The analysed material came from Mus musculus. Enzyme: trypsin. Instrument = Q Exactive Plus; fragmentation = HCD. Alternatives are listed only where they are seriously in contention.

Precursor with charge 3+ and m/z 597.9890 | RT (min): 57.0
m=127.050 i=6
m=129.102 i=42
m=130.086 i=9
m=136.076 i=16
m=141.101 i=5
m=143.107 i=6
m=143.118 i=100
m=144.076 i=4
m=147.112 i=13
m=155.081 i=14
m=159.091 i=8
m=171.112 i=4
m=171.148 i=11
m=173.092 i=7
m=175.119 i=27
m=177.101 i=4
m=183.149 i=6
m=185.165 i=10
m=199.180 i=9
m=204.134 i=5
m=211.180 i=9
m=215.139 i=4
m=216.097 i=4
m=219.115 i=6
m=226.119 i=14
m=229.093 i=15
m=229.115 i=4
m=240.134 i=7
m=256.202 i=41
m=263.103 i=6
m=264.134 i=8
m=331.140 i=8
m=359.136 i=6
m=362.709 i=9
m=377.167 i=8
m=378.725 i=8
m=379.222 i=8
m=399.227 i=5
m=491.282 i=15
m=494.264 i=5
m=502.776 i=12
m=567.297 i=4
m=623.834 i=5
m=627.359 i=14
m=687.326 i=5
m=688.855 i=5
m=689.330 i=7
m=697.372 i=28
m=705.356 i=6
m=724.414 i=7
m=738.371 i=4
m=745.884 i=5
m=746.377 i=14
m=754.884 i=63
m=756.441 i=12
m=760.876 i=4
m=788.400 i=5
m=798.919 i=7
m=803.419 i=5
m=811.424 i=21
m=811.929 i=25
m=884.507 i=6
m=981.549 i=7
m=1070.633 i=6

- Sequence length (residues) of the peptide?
  It contains 14 residues.

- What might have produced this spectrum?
  (+57.02)-LIDFLEC(+57.02)GKTNLRR 0.90

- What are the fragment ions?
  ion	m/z
a1	143.118
y12^2+	754.884
a2	256.202
y11^2+	697.372
y1	175.119
y13^2+ isotope	811.929
y13^2+	811.424
y12-NH3^2+	746.377
y8^2+	502.776
internal-DF	263.103
y11-NH3^2+	688.855
y10^2+	623.834
y12-H2O^2+	745.884
y8-NH3^2+	494.264
b3	399.227
b1	171.112
internal-TN	216.097